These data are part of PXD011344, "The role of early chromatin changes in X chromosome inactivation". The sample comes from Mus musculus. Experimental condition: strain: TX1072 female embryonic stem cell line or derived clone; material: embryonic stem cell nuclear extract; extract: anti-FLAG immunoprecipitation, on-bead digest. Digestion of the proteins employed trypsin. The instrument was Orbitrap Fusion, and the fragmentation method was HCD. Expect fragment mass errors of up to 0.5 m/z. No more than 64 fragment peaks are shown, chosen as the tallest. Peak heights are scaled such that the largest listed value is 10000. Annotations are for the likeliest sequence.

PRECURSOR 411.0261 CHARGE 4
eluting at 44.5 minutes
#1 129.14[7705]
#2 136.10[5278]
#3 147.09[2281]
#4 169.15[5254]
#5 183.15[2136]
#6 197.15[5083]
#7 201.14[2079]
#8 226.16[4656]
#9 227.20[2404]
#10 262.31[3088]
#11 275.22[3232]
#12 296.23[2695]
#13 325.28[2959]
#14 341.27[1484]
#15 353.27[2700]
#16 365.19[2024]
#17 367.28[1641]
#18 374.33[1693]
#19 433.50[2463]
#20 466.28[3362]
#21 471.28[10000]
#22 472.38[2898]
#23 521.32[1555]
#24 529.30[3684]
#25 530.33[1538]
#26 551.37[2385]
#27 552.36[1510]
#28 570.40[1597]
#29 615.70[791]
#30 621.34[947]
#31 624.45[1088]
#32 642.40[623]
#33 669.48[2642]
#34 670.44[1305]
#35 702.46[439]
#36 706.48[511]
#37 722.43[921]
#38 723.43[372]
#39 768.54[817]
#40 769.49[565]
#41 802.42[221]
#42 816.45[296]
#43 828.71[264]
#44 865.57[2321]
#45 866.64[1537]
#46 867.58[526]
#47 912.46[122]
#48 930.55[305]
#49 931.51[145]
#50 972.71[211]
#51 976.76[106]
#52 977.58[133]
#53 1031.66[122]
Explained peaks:
- y1 +K, 147.09
- y2 +K, 275.22
- y3 +V, 374.33
- y4 +P, 471.28
- y5 +V, 570.40
- y6 +V, 669.48
- y7 +V, 768.54
- y8 +P, 865.57
- y8 2+, 433.50
- b3 +IKV, 341.27
- b5 +PI, 551.37
- b9, 972.71
- y1-H2O, 129.14
- y4 13C, 472.38
- y6 13C, 670.44
- y8 13C, 866.64
What it could be:
  IKVPIPQPVVVPVKK: 99%
Mods: none
Molecular formula: C80H141N19O17
Share of listed intensity explained: 42%
Cleavages seen: 10 of 14
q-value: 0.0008
Protein match: MKIAA0044 protein (Ppp2r5c, Q6ZQK4)
Protein positions: 67-81
Protein's organism: Mus musculus
Measured neutral mass: 1640.075 Da